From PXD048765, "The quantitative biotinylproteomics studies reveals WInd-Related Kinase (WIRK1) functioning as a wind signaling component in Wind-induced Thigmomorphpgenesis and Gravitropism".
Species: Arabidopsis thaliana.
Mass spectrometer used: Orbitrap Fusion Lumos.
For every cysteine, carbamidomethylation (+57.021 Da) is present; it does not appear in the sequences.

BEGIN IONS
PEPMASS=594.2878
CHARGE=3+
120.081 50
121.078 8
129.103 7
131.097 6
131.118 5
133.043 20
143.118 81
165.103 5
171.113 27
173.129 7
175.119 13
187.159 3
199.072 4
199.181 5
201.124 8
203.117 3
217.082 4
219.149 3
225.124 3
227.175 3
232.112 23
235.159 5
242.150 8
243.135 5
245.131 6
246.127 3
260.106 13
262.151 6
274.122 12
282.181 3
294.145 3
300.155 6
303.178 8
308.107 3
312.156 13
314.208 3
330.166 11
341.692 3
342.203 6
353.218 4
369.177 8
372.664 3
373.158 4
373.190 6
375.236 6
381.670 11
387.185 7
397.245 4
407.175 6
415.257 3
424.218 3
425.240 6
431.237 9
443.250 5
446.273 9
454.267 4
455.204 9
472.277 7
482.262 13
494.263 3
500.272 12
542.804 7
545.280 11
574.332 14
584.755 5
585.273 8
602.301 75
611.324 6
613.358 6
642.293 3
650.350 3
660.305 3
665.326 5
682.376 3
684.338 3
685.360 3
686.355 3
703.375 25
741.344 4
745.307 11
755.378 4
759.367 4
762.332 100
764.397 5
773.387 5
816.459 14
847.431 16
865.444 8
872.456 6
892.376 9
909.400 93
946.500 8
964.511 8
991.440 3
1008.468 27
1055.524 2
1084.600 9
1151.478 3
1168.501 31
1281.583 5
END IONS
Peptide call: GIESLICVFCGNQQR
Conf.: 99%
Modifications: only the fixed ones; Monoisotopic mass: 1779.8396 Da; Explained intensity: 75%; Backbone bonds with an ion: 13 of 14; Precursor neutral mass: 1779.842 Da; Order taken from the database: G1-I2
Peak annotations:
- 175.119: y1
- 303.178: y2
- 431.237: y3
- 545.280: y4
- 602.301: y5
- 762.332: y6
- 381.670: y6++
- 909.400: y7
- 455.204: y7++
- 1008.468: y8
- 1168.501: y9
- 584.755: y9++
- 1281.583: y10
- 171.113: b2
- 300.155: b3
- 387.185: b4
- 500.272: b5
- 613.358: b6
- 773.387: b7
- 872.456: b8
- 585.273: y5-NH3
- 745.307: y6-NH3
- 373.158: y6-NH3++
- 892.376: y7-NH3
- 991.440: y8-NH3
- 1151.478: y9-NH3
- 369.177: b4-H2O
- 482.262: b5-H2O
- 755.378: b7-H2O
- 143.118: a2
- 472.277: a5
- 173.129: internal-SL-CO
- 199.072: internal-ES-H2O
- 199.181: internal-LI-CO
- 201.124: internal-SL
- 217.082: internal-ES
- 225.124: internal-IE-H2O
- 227.175: internal-LI
- 232.112: internal-CV-CO
- 243.135: internal-IE
- 246.127: internal-IC-CO
- 260.106: internal-CV
- 274.122: internal-IC
- 308.107: internal-FC
- 312.156: internal-IES-H2O
- 314.208: internal-SLI
- 330.166: internal-IES
- 373.190: internal-ICV
- 407.175: internal-CVF
- 443.250: internal-IESL
- 120.081: immonium F
- 133.043: immonium C(cam)